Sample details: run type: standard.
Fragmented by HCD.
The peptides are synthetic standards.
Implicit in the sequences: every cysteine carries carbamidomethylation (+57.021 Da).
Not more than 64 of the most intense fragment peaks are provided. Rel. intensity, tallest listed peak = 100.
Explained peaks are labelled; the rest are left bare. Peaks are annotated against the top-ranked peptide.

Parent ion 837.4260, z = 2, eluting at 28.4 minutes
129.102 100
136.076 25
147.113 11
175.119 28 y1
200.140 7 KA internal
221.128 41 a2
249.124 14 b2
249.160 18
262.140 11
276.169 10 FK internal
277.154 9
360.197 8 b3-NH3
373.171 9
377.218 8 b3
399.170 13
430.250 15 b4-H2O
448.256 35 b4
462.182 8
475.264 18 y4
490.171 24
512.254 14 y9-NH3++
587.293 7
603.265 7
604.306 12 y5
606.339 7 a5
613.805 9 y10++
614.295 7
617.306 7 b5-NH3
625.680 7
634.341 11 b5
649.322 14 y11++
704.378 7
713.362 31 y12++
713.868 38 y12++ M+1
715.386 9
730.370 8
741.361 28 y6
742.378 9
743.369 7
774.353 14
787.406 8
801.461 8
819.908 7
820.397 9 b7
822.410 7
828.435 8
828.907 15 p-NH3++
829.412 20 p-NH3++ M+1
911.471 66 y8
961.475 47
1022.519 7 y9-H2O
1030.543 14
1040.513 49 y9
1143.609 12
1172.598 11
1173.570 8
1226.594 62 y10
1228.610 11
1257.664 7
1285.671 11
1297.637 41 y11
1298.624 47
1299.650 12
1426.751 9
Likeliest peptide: TFKAWEGLHENSVR, very high, 99%
Monoisotopic mass: 1672.8322 Da
Error: +3.2 ppm
Measured neutral mass: 1672.837 Da